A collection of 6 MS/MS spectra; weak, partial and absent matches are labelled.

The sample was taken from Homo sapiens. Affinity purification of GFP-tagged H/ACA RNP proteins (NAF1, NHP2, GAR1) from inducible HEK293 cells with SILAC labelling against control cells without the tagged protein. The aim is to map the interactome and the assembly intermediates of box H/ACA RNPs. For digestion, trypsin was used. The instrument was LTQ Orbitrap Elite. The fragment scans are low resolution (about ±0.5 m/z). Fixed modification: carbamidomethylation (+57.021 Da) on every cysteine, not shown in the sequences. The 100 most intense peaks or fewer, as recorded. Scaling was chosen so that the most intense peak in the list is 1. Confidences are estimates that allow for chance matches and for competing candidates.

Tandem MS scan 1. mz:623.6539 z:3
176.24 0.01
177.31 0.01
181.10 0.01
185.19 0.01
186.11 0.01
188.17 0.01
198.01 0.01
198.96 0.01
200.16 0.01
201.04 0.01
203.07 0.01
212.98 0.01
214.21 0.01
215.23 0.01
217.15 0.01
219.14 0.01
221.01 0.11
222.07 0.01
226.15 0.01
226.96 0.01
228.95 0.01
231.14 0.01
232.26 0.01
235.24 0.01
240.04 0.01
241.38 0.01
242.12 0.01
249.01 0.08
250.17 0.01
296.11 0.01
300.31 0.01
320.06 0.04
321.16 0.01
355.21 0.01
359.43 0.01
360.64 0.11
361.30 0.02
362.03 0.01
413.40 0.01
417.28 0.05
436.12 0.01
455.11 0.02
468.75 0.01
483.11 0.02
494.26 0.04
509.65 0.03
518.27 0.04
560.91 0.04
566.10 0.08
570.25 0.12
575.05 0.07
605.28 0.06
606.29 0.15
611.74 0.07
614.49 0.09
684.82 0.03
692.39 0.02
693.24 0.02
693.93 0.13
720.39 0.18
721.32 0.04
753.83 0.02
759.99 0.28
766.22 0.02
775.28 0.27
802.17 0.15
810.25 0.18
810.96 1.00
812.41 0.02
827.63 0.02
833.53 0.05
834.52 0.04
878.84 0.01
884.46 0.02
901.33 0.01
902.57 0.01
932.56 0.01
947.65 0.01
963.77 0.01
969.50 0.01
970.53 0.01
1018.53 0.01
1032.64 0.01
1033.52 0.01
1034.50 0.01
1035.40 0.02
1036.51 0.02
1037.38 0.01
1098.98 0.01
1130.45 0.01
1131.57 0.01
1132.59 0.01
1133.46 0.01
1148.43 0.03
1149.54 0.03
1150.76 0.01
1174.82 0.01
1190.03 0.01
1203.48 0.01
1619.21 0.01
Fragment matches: y5 at 605.28, y6 at 720.39, y6++ at 360.64, y7 at 833.53, y7++ at 417.28, b9 at 1035.40, b9++ at 518.27, y6 isotope at 721.32, b9 isotope at 1036.51
Peptide: EAKEMIM[Oxidation]SVLDTKSNR with an M+1 precursor
Est. probability: 0.25
Competing matches: EAKEM[Oxidation]IMSVLDTKSNR with an M+1 precursor - 0.15; another sequence or form - 0.60

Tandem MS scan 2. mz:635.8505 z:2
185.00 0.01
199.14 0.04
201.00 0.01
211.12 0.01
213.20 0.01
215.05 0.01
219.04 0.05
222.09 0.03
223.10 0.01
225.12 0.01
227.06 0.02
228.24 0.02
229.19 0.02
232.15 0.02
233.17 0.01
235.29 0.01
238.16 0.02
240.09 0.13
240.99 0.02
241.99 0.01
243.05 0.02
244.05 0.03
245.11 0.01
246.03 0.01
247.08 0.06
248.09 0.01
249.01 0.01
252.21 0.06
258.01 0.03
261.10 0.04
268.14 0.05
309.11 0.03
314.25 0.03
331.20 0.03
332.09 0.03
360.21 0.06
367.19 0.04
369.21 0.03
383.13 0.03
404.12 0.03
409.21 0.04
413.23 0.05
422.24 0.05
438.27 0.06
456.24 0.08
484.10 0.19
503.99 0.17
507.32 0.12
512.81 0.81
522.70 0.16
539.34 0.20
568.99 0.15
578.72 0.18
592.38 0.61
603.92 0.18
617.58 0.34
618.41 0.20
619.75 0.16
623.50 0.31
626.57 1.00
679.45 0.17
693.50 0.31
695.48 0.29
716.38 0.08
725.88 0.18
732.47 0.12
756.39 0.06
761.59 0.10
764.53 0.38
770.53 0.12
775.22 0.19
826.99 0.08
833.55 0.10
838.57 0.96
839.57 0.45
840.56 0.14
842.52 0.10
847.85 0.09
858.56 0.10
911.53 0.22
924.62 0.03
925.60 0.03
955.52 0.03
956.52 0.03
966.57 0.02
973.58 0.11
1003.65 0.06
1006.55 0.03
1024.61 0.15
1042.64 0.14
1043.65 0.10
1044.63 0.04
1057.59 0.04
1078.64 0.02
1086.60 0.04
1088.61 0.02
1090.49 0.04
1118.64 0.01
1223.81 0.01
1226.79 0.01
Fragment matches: y2 at 268.14, y5 at 592.38, y6 at 693.50, y7 at 764.53, y8 at 911.53, y9 at 1024.61, y9++ at 512.81, b2 at 247.08, b3 at 360.21, b4 at 507.32, b6 at 679.45, b9 at 1003.65, b10 at 1090.49, y9-H2O at 1006.55, y9-H2O++ at 503.99, prec-H2O++ at 626.57
Peptide: FVLM[Oxidation]ATPNLSR[Label:13C(6)]
Est. probability: 0.99
Competing matches: none in contention
Modifications: oxidation on M4 and a heavy SILAC label on R11
Share of listed intensity explained: 37%

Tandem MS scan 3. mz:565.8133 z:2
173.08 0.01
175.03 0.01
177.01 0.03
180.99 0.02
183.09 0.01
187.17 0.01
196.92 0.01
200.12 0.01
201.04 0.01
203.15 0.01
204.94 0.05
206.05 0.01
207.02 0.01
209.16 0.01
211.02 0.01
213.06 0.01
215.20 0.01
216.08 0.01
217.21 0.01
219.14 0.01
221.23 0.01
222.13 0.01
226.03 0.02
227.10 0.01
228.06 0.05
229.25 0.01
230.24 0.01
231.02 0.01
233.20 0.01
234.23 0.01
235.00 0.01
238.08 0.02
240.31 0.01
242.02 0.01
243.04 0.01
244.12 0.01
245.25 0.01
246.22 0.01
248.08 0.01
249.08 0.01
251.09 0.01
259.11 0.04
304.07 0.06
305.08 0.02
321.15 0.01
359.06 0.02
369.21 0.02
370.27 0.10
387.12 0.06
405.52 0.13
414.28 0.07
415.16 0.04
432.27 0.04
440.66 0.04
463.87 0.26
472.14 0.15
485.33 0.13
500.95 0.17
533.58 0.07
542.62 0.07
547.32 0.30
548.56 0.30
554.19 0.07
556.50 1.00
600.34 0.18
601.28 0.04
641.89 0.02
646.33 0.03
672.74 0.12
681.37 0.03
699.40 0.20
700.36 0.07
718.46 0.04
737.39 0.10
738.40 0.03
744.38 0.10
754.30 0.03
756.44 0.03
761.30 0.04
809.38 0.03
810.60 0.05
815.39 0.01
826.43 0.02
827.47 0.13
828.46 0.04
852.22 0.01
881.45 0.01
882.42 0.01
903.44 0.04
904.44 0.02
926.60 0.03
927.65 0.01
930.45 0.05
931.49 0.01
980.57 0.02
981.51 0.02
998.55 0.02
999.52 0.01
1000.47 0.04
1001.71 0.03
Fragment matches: y3 at 370.27, y4 at 485.33, y5 at 600.34, y6 at 699.40, y7 at 827.47, y8 at 926.60, y8++ at 463.87, b2 at 204.94, b3 at 304.07, b4 at 432.27, b6 at 646.33, b7 at 761.30, b9 at 980.57, y6-H2O at 681.37, y7-H2O at 809.38, b7-NH3 at 744.38, a2 at 177.01, prec-H2O++ at 556.50, y5 isotope at 601.28, y6 isotope at 700.36, y7 isotope at 828.46, y8 isotope at 927.65, b9 isotope at 981.51
Peptide: GFVQVDDGR[Label:13C(6)]K[Label:2H(4)]
Est. probability: 0.99
Competing matches: none in contention
Modifications: a heavy SILAC label on R9 and a SILAC label on K10
Share of listed intensity explained: 50%

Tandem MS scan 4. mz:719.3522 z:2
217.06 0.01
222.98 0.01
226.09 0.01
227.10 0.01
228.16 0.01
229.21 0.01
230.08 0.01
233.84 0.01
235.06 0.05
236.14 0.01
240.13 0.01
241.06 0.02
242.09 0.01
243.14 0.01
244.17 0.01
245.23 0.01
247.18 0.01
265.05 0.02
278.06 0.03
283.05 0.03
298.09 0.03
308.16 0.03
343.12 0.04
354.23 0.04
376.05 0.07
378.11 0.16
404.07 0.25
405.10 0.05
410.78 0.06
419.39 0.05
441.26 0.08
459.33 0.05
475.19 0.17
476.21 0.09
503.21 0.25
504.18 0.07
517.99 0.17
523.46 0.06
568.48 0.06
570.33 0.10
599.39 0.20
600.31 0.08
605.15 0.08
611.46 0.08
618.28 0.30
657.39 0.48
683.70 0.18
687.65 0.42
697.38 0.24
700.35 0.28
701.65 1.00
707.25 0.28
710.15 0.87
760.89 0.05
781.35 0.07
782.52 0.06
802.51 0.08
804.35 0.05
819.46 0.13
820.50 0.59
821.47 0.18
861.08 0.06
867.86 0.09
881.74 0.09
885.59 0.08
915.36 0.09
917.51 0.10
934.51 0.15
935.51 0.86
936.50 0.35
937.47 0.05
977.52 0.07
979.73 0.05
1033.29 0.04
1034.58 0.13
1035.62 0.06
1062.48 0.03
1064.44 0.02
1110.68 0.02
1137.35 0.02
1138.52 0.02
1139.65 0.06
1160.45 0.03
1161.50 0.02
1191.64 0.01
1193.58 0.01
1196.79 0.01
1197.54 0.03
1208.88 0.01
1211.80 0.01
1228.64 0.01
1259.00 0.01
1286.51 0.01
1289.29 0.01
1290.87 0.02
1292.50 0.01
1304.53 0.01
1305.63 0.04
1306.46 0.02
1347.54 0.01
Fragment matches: none made
Peptide: not identified

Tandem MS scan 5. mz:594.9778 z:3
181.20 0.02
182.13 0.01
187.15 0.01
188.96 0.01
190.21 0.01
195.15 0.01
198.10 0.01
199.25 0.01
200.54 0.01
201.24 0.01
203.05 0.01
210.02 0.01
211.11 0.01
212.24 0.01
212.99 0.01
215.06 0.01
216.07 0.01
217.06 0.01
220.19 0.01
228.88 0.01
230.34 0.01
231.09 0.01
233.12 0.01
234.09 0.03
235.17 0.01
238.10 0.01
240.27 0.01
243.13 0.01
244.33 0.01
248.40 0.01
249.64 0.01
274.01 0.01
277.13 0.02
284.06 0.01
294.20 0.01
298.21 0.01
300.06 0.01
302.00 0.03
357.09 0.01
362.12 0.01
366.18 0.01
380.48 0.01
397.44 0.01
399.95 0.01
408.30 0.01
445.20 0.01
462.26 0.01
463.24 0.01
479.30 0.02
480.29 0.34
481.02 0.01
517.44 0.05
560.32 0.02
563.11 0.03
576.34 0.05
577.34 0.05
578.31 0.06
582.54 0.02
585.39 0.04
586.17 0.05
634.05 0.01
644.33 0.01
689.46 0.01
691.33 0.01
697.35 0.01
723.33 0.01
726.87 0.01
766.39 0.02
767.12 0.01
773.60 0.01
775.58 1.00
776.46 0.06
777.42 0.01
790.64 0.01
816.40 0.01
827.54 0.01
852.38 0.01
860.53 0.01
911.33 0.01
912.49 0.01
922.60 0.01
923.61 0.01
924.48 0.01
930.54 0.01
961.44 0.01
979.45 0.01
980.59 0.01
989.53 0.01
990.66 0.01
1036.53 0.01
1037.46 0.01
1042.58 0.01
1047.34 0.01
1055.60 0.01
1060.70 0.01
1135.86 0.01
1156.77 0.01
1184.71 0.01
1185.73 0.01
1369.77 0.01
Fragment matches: y5 at 560.32, y14++ at 775.58, b2 at 234.09
Peptide: TK[Label:2H(4)]PADMVIEAYGHGQR[Label:13C(6)]
Est. probability: 0.90
Competing matches: none in contention
Modifications: a SILAC label on K2 and a heavy SILAC label on R16
Share of listed intensity explained: 46%

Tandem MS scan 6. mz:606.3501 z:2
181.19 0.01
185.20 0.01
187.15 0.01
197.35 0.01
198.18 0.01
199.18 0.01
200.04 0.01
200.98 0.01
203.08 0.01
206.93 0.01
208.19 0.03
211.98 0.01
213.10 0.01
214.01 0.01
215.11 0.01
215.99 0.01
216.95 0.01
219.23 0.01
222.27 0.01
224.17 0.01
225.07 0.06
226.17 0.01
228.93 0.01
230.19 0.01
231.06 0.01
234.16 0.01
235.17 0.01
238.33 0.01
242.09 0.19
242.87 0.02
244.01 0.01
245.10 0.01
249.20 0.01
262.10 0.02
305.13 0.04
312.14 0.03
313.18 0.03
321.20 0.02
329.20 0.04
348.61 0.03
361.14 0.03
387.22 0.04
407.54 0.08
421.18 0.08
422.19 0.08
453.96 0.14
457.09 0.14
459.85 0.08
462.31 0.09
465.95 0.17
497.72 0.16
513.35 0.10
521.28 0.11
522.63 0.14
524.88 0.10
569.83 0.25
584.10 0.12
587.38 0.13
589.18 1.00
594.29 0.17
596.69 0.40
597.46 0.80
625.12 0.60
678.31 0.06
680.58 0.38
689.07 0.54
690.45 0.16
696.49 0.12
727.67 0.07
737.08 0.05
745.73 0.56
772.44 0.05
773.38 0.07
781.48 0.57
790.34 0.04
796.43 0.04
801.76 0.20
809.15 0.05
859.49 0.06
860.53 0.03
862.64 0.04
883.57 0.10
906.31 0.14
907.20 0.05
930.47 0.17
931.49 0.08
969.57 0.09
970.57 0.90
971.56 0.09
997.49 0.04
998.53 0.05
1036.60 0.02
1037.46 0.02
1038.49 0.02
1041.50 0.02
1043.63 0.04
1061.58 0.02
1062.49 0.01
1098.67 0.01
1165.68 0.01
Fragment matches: y4 at 422.19, y7 at 796.43, y8 at 883.57, y9 at 970.57, b2 at 242.09, b3 at 329.20, b7 at 790.34, b2-NH3 at 225.07, b3-NH3 at 312.14, b5-NH3 at 513.35, b7-H2O at 772.44, b7-NH3 at 773.38, b10-H2O at 1043.63, prec-H2O++ at 597.46, y9 isotope at 971.56
Peptide: LQSSNIFTVAK[Label:2H(4)]
Est. probability: 0.99
Competing matches: none in contention
Modifications: a SILAC label on K11
Share of listed intensity explained: 25%